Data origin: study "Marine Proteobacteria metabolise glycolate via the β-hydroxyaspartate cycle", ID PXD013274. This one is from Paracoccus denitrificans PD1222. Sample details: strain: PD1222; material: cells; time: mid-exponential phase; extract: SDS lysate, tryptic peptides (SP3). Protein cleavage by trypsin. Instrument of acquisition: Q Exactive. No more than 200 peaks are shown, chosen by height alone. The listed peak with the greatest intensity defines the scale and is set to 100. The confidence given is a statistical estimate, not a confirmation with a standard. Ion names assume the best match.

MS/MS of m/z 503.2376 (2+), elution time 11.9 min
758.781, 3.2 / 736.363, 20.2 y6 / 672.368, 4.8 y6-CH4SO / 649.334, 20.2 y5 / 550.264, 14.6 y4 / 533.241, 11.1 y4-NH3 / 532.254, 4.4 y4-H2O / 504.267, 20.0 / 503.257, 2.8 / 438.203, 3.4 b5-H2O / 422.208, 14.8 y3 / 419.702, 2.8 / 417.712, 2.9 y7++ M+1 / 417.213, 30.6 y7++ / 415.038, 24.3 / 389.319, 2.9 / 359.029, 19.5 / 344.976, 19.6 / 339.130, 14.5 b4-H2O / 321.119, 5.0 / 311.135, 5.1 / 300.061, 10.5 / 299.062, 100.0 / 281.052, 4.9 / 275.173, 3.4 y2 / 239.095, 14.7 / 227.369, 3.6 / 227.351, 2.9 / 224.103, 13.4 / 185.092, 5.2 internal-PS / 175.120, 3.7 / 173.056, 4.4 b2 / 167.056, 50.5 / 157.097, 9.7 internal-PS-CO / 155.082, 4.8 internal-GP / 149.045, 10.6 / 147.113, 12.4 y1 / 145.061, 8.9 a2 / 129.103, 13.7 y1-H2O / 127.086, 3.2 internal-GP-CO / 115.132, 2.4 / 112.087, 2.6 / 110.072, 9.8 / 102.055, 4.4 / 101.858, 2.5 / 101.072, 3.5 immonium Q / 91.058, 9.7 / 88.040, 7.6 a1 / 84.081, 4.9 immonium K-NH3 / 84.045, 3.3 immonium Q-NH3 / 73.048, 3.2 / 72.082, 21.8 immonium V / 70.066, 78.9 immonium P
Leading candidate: DGPSVQM[Oxidation]QK 0.99
PTMs: oxidation on M7; Share of listed intensity explained: 48%; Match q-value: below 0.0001; Taxon: Paracoccus denitrificans